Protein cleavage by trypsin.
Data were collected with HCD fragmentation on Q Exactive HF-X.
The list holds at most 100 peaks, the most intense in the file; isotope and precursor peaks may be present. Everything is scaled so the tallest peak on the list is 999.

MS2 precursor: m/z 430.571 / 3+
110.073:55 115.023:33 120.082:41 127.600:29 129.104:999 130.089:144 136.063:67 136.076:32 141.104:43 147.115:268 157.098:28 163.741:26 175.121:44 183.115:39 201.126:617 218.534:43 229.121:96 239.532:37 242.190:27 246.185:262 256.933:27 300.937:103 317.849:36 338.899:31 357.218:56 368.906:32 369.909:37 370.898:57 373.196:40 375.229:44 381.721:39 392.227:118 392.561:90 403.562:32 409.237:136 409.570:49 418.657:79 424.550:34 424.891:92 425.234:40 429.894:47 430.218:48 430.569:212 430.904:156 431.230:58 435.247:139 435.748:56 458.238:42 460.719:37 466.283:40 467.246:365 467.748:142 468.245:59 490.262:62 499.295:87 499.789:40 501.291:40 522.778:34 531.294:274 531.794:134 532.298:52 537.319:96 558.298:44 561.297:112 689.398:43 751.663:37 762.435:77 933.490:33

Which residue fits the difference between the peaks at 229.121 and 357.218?
The residue matching the gap of 128.097 is lysine (K), residue mass 128.095.

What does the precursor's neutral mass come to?
The calculation (m/z − 1.00728) × 3 returns 1288.691 Da.

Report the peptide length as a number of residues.
Length: 11 residues.

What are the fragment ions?
147.12	y1
246.19	y2
375.23	y3
490.26	y4
561.30	y5
689.40	y6
933.49	y8
467.25	y8 2+
531.29	y9 2+
392.23	y10 3+
229.12	b2
357.22	b3
458.24	b8 2+
129.10	y1-H2O
130.09	y1-NH3
435.25	y8-CH4SO 2+
499.30	y9-CH4SO 2+
522.78	y9-NH3 2+
201.13	a2
409.24	prec-CH4SO 3+
424.89	prec-NH3 3+
430.57	prec 3+
242.19	int LK
373.20	int KPM(+15.99)
501.29	int KPM(+15.99)K
392.56	y10 3+ isotope
409.57	prec-CH4SO 3+ isotope
430.90	prec 3+ isotope
435.75	y8-CH4SO 2+ isotope
467.75	y8 2+ isotope
468.25	y8 2+ 2nd isotope
531.79	y9 2+ isotope
532.30	y9 2+ 2nd isotope

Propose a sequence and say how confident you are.
DLKPM(+15.99)KADEVK
Probability correct: 99%
Also possible: none in contention